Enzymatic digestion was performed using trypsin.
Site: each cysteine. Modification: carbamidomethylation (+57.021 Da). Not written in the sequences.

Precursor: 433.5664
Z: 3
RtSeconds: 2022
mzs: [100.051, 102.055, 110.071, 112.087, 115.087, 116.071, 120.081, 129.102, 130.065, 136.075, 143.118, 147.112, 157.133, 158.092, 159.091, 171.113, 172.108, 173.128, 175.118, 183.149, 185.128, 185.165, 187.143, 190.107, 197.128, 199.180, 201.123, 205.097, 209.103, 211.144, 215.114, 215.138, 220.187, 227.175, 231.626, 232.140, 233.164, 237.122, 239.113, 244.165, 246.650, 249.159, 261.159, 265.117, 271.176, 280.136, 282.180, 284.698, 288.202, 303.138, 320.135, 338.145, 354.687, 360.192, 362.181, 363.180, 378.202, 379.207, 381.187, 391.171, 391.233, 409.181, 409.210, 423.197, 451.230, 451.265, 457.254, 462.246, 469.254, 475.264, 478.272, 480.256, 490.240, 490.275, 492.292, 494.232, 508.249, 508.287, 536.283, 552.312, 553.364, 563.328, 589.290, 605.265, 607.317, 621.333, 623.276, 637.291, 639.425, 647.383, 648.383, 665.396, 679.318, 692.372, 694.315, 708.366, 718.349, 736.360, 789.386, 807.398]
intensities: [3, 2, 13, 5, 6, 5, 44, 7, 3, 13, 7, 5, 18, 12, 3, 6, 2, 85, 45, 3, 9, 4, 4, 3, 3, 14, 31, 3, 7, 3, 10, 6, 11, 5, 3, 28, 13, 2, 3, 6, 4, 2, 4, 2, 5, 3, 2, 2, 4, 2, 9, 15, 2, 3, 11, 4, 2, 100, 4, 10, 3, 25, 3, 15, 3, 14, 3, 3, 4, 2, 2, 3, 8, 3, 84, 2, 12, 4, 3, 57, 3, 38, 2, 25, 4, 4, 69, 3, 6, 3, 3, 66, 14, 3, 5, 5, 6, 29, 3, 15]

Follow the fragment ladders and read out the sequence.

The precursor appears at m/z 433.5664 with charge 3+; its neutral mass is 1297.677 Da.

Stepping through the y ions from the C-terminus, beginning from water plus a proton (19.018):
y1 175.118: +156.100 = R
y2 232.140: +57.022 = G
y3 379.207: +147.067 = F
y4 492.292: +113.085 = L/I
y5 563.328: +71.036 = A
What remains between the final y ion and the whole peptide (MH+)? 735.36 = a gap, left open

Series: b; read from: N-terminus; start: a proton (1.007):
b(n) 338.145: +337.138 = a gap, left open
b(n) 409.181: +71.036 = A
b(n) 508.249: +99.068 = V
b(n) 623.276: +115.027 = D
b(n) 736.360: +113.084 = L/I
b(n) 807.398: +71.038 = A

Together the steps give (337.138 Da)AVDLALFGR, with each open stretch written as its mass. Any L could be I.

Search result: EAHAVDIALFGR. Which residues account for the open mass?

337.138: EAH, 337.139 by calculation
Calculated mass 1297.678 Da; observed 1297.677 Da.

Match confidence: 99%
Peak labels: 102.06 (a1), 110.07 (imm. H), 112.09 (imm. R-17), 120.08 (imm. F), 143.12 (AV-28 internal), 157.13 (IA-28 internal), 158.09 (y1-17), 171.11 (AV internal), 175.12 (y1), 185.13 (IA internal), 190.11 (y3^2), 205.10 (b4^2), 209.10 (AH internal), 215.11 (y2-17), 232.14 (y2), 233.16 (LF-28 internal), 246.65 (y4^2), 261.16 (LF internal), 303.14 (b6-18^2), 320.14 (b3-18), 338.15 (b3), 362.18 (y3-17), 379.21 (y3), 381.19 (a4), 391.17 (b4-18), 409.18 (b4), 423.20 (HAVD internal), 475.26 (y4-17), 480.26 (a5), 490.24 (b5-18), 492.29 (y4), 508.25 (b5), 563.33 (y5), 605.27 (b6-18), 623.28 (b6), 708.37 (a7), 718.35 (b7-18), 736.36 (b7), 789.39 (b8-18), 807.40 (b8)